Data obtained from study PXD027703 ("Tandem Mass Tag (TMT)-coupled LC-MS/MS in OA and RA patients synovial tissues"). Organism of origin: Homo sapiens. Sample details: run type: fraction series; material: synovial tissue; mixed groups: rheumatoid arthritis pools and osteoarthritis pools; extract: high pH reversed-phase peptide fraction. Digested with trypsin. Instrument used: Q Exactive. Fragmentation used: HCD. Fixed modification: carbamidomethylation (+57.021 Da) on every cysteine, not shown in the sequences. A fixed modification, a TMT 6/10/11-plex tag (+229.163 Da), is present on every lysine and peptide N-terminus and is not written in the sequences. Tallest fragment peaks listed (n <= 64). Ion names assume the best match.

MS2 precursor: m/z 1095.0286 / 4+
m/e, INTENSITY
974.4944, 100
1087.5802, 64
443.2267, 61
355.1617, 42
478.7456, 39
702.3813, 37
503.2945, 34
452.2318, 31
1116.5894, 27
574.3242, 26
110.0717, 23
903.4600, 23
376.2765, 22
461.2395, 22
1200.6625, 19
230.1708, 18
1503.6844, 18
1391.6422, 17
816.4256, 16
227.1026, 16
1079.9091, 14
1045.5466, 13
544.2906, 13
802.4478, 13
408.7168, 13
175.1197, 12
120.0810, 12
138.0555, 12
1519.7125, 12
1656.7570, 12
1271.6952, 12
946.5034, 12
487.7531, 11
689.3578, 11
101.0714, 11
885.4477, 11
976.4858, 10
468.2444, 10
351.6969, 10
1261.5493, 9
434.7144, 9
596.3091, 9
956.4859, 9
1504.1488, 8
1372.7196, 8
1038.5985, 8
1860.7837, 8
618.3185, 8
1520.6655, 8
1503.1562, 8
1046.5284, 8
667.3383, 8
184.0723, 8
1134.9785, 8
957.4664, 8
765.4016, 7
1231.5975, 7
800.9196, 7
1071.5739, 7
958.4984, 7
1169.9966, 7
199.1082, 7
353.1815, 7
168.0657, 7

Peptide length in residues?
Residues: 37.

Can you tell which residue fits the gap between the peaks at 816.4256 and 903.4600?
The two peaks differ by 87.0344; this matches serine (S), residue mass 87.0320.

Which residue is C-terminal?
Arginine (R).

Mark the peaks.
101.0714 [immonium Q], 110.0717 [immonium H], 120.0810 [immonium F], 175.1197 [y1], 199.1082 [internal TP], 227.1026 [internal PE], 230.1708 [whole tag], 355.1617 [internal PEQ], 443.2267 [b2-18], 461.2395 [b2], 468.2444 [internal PEQL], 503.2945 [y4], 574.3242 [b3], 596.3091 [internal PEQLQ], 618.3185 [y5], 667.3383 [internal PEQLQA], 689.3578 [y6], 702.3813 [b4], 802.4478 [y7], 816.4256 [b5], 885.4477 [b6-18], 903.4600 [b6], 946.5034 [a7], 956.4859 [b7-18], 957.4664 [b7-17], 974.4944 [b7], 1045.5466 [y9], 1087.5802 [b8], 1116.5894 [y10], 1200.6625 [b9], 1231.5975 [y11], 1271.6952 [b10], 1391.6422 [y12], 1519.7125 [y13], 1656.7570 [y14]

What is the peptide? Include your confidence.
ACLQNSAIIATPEQLQAAYEDGFHQCDAGWLADQTVR
P(correct): 99%

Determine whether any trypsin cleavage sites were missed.
No.

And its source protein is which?
Aggrecan core protein (ACAN, P16112), residues 174 to 210.